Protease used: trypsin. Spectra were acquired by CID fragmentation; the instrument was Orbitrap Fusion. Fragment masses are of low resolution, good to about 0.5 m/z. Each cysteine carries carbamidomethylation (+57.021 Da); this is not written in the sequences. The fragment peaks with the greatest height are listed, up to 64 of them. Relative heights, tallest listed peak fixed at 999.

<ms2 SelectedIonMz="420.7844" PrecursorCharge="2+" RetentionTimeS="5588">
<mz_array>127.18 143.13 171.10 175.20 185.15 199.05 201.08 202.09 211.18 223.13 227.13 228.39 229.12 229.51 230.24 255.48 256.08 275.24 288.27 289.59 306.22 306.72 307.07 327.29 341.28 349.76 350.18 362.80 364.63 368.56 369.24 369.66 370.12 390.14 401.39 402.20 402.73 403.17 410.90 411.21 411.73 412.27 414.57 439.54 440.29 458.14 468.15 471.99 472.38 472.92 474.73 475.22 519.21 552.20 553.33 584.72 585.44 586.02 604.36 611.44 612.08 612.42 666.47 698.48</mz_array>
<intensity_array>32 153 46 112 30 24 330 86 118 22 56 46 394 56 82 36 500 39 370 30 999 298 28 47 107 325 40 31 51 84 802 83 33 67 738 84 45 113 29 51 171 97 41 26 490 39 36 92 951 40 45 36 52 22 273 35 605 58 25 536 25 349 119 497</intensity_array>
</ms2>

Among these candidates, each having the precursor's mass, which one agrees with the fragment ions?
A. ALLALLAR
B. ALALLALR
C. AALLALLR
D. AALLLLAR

Answer: C
Per candidate, the matched b and y ions number 5 for A, 9 for B, 13 for C and 9 for D.

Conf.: very high, 99%
Fragment ions: {"472.38": "y4", "369.24": "b4", "401.39": "y3", "585.44": "y5", "256.08": "b3", "698.48": "y6", "440.29": "b5", "288.27": "y2", "349.76": "y6²⁺", "553.33": "b6", "411.73": "p-H2O²⁺", "143.13": "b2", "666.47": "b7", "175.20": "y1", "402.20": "y3 iso1"}